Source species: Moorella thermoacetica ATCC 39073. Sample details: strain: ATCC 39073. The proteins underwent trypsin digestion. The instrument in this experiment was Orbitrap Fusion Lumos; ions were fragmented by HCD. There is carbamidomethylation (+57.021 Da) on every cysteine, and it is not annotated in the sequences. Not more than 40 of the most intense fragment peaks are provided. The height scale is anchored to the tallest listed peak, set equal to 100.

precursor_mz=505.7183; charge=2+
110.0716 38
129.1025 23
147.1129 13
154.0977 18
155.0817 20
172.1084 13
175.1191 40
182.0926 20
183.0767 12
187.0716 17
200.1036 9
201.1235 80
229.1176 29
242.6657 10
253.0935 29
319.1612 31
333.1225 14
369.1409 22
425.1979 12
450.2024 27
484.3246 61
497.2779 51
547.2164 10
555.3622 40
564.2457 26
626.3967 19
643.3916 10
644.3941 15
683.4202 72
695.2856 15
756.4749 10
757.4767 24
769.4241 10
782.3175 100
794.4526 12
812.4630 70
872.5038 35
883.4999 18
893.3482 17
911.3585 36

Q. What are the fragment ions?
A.
mz,ion
782.32,y7
201.12,a2
911.36,y8
319.16,y3
229.12,b2
450.20,y4
564.25,y5
129.10,y1-H2O
893.35,y8-H2O
695.29,y6
333.12,int(SMN)
147.11,y1
547.22,y5-NH3

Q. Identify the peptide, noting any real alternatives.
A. VESMNMGDK - 0.99

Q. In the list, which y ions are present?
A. y1, y3, y4, y5, y6, y7 and y8.

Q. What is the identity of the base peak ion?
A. m/z: 782.3175 | Ion: y7 | Description: the last 7 residues (SMNMGDK), charge 1+